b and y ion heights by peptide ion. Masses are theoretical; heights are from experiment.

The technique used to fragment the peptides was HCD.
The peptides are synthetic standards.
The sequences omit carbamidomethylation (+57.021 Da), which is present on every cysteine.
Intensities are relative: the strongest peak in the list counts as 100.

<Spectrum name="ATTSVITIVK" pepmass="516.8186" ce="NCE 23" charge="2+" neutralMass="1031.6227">
<mz_values>147.11 173.09 246.18 274.14 336.74 359.27 361.17 380.25 430.78 460.24 460.31 481.30 573.40 672.47 674.37 759.50 787.46 860.55 886.52 961.59</mz_values>
<intensity_values>10.5 53.6 6.7 1.4 1.7 4.6 4.8 2.3 42.7 6.2 19.8 12.4 55.2 37.3 0.7 59.0 0.8 100.0 1.0 3.0</intensity_values>
<label>"y(1)" "b(2)" "y(2)" "b(3)" "y(6)^2" "y(3)" "b(4)" "y(7)^2" "y(8)^2" "b(5)" "y(4)" "y(9)^2" "y(5)" "y(6)" "b(7)" "y(7)" "b(8)" "y(8)" "b(9)" "y(9)"</label>
</Spectrum>

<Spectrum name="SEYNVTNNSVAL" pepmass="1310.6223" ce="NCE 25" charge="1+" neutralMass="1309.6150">
<mz_values>494.19 593.26 617.33 694.30 718.37 808.35 922.39 1009.42 1108.49 1179.53</mz_values>
<intensity_values>25.5 59.6 14.8 35.7 59.8 29.9 79.3 91.7 100.0 67.4</intensity_values>
<label>"b(4)" "b(5)" "y(6)" "b(6)" "y(7)" "b(7)" "b(8)" "b(9)" "b(10)" "b(11)"</label>
</Spectrum>

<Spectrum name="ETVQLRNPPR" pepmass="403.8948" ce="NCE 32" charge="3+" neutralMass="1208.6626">
<mz_values>175.12 185.12 272.17 320.19 369.22 376.73 440.76 483.27 490.29 540.82</mz_values>
<intensity_values>22.7 2.7 7.6 15.8 22.4 59.3 100.0 12.7 65.4 17.5</intensity_values>
<label>"y(1)" "y(3)^2" "y(2)" "y(5)^2" "y(3)" "y(6)^2" "y(7)^2" "y(4)" "y(8)^2" "y(9)^2"</label>
</Spectrum>

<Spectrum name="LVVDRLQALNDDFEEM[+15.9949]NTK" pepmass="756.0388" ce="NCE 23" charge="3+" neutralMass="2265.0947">
<mz_values>147.11 213.16 248.16 312.23 362.20 412.75 448.27 457.70 504.81 509.24 561.84 572.73 583.36 619.35 629.75 638.28 676.86 686.29 696.44 721.81 767.32 785.84 814.92 824.50 879.44 895.54 914.39 920.43 977.94 1008.62 1009.98 1027.48 1029.42 1060.50 1077.01 1122.66 1144.45 1258.49 1352.72 1371.57 1442.61</mz_values>
<intensity_values>4.9 34.4 2.1 2.3 3.9 7.2 17.4 8.7 12.5 8.7 8.4 1.5 3.7 10.0 9.0 16.9 17.4 10.6 7.2 8.9 27.4 1.6 1.8 21.0 1.7 29.4 20.4 1.8 12.7 19.7 3.6 100.0 15.0 1.7 7.3 4.6 18.6 24.4 4.7 2.2 2.3</intensity_values>
<label>"y(1)" "b(2)" "y(2)" "b(3)" "y(3)" "b(7)^2" "b(8)^2" "y(7)^2" "b(9)^2" "y(4)" "b(10)^2" "y(9)^2" "b(5)" "b(11)^2" "y(10)^2" "y(5)" "b(12)^2" "y(11)^2" "b(6)" "y(12)^2" "y(6)" "y(13)^2" "b(14)^2" "b(7)" "b(15)^2" "b(8)" "y(7)" "y(15)^2" "y(16)^2" "b(9)" "b(17)^2" "y(17)^2" "y(8)" "b(18)^2" "y(18)^2" "b(10)" "y(9)" "y(10)" "b(12)" "y(11)" "y(12)"</label>
</Spectrum>

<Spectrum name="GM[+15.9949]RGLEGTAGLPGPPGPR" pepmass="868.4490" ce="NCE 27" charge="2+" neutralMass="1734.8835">
<mz_values>175.12 361.17 523.30 660.31 677.37 766.42 918.52 1019.56 1059.53 1076.58 1205.63 1213.60 1375.73</mz_values>
<intensity_values>7.2 14.6 15.0 41.9 94.8 18.4 22.6 10.5 34.5 100.0 20.3 20.1 43.0</intensity_values>
<label>"y(1)" "b(3)" "y(5)" "b(6)" "y(7)" "y(16)^2" "y(10)" "y(11)" "b(11)" "y(12)" "y(13)" "b(13)" "y(15)"</label>
</Spectrum>

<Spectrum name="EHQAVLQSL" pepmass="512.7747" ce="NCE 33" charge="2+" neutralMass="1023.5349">
<mz_values>110.07 132.10 219.13 267.11 283.14 339.68 347.19 395.17 466.20 565.27 678.36 806.42 893.45</mz_values>
<intensity_values>10.1 39.1 78.2 29.8 4.3 3.2 4.4 30.5 55.2 100.0 50.6 15.4 4.5</intensity_values>
<label>"H immonium" "y(1)" "y(2)" "b(2)" "b(5)^2" "b(6)^2" "y(3)" "b(3)" "b(4)" "b(5)" "b(6)" "b(7)" "b(8)"</label>
</Spectrum>